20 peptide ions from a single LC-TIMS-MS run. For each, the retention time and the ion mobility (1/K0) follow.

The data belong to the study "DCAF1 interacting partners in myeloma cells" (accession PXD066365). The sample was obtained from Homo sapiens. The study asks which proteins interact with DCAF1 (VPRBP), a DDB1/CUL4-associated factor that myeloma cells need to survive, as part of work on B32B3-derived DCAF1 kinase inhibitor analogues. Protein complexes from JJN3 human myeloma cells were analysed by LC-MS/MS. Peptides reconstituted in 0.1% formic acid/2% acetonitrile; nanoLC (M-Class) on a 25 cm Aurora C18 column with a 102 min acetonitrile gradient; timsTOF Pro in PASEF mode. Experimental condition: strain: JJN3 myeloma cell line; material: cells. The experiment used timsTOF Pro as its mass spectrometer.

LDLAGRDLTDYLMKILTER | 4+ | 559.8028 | 112.2 min | 0.842
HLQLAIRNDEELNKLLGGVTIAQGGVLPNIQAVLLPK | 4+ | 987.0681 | 110.2 min | 1.073
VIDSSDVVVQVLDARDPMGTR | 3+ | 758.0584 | 95.3 min | 0.900
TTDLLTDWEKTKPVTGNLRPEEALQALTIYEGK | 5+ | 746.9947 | 104.2 min | 0.968
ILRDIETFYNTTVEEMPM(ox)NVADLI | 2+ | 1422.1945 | 113.8 min | 1.385
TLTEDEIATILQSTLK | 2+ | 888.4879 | 109.6 min | 1.096
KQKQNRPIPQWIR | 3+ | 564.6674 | 40.4 min | 0.785
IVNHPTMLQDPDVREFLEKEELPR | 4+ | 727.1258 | 90.0 min | 0.944
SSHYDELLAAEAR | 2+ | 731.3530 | 56.9 min | 0.973
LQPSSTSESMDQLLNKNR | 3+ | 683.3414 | 64.1 min | 0.900
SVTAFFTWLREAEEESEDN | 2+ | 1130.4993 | 111.7 min | 1.199
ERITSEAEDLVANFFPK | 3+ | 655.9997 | 105.1 min | 0.910
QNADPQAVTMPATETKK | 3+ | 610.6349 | 42.9 min | 0.911
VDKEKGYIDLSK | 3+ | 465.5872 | 39.1 min | 0.755
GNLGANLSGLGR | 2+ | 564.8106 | 60.3 min | 0.874
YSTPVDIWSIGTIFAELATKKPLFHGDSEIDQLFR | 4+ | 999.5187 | 117.4 min | 1.100
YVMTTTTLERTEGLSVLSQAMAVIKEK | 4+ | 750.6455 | 104.8 min | 0.975
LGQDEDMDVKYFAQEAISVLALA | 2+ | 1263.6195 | 118.9 min | 1.359
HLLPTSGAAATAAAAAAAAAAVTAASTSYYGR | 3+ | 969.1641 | 108.2 min | 1.248
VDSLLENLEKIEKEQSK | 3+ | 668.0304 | 87.6 min | 0.891